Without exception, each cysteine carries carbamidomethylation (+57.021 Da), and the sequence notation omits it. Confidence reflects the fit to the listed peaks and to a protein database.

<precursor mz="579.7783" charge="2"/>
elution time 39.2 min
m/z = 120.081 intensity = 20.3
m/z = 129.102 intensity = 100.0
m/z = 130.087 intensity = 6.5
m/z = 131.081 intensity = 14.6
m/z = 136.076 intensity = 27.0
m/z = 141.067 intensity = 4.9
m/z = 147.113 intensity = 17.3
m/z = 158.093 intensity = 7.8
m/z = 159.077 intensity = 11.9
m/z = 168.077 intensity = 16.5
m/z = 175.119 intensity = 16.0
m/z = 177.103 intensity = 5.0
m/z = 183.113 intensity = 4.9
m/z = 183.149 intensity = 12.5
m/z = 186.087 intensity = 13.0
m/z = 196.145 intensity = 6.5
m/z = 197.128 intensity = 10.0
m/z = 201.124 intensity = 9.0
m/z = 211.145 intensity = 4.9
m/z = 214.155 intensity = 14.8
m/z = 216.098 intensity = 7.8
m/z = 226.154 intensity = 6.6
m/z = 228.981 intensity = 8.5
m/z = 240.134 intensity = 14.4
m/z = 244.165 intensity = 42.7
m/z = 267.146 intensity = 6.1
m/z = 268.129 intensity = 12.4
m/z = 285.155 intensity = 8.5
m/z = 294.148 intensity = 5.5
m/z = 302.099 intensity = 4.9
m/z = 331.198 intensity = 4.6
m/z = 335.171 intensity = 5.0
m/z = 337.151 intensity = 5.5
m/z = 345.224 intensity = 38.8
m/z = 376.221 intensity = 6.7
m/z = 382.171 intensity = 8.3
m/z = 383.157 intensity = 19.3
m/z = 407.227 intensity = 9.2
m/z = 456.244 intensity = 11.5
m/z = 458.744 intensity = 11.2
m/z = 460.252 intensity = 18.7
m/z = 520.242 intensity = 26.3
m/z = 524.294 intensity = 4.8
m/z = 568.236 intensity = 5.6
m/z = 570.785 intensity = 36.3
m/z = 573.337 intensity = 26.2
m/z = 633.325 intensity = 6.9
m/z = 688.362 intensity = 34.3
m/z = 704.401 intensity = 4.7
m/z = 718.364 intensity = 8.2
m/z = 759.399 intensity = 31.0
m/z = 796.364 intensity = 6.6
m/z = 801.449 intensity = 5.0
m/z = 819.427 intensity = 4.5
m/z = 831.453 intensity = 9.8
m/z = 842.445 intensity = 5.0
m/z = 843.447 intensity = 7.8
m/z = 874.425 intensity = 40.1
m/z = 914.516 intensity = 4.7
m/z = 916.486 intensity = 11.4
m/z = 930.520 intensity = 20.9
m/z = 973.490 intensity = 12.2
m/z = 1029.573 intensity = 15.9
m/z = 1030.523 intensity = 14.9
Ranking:
1. SAGFYIPEM[+15.9949]K, secure, 99%
Mods: oxidation on M9
Chemical formula: C53H79N11O16S
Matched intensity: 28%
Bonds covered: 6 of 9
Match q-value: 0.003
Ions assigned: 120.081 [imm F], 129.102 [y1-H2O+], 130.087 [y1-NH3+], 131.081 [a2+], 136.076 [imm Y], 141.067 [b2-H2O+], 147.113 [y1+], 159.077 [b2+], 216.098 [b3+], 294.148 [y2+], 456.244 [y4-CH4SO+], 520.242 [y4+], 633.325 [y5+]

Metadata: Sample conditions: organism: Metallosphaera javensis and Candidatus Micrarchaeota ARM-1; material: whole cells; treatment: co-culture with symbiont ARM-1. The proteins were cleaved with trypsin. MS2 spectra: HCD, acquired on Orbitrap Exploris 480.